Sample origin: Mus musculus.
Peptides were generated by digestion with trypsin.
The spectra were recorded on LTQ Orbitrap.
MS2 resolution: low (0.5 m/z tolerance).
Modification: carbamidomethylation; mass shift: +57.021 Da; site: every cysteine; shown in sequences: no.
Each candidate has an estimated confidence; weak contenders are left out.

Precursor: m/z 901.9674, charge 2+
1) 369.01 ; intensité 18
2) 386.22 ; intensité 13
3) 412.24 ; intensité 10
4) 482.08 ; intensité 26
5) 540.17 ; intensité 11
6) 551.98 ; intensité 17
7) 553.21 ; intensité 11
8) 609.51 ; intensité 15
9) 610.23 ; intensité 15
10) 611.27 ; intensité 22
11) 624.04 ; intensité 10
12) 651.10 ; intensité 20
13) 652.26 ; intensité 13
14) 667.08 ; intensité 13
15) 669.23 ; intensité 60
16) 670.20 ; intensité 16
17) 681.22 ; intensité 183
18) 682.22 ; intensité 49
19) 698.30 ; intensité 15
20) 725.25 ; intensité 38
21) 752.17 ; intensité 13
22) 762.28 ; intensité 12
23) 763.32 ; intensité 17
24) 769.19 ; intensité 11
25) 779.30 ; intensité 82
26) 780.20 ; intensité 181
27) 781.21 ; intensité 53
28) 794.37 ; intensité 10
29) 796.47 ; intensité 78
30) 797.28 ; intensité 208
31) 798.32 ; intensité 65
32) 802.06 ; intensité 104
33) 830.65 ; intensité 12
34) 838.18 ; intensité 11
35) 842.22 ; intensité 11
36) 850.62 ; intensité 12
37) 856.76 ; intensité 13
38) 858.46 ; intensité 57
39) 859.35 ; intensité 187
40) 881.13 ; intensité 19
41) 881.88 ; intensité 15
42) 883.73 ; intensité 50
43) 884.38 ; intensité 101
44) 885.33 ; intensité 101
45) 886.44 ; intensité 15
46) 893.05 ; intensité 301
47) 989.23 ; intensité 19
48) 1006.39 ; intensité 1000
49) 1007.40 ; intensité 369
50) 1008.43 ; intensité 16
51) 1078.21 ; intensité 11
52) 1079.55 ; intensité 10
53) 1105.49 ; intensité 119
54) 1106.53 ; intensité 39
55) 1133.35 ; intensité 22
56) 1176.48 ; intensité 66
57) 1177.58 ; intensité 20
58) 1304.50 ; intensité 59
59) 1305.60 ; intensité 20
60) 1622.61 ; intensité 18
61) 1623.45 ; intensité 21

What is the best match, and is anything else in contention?
* QEQIQAVPIANCQAAR(+6.02) [0.99]

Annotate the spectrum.
y5 (611.27) | y6 (725.25) | y9 (1006.39) | y10 (1105.49) | y11 (1176.48) | y12 (1304.50) | b7 (797.28) | b4-17 (482.08) | b6-17 (681.22) | b7-18 (779.30) | b7-17 (780.20) | precursor-18^2 (893.05) | b6-17 M+1 (682.22) | b7-17 M+1 (781.21) | b7 M+1 (798.32) | y10 M+1 (1106.53) | y11 M+1 (1177.58) | y12 M+1 (1305.60)

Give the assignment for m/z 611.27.
It is y5 at m/z 611.27: the last 5 residues (CQAAR), charge 1+.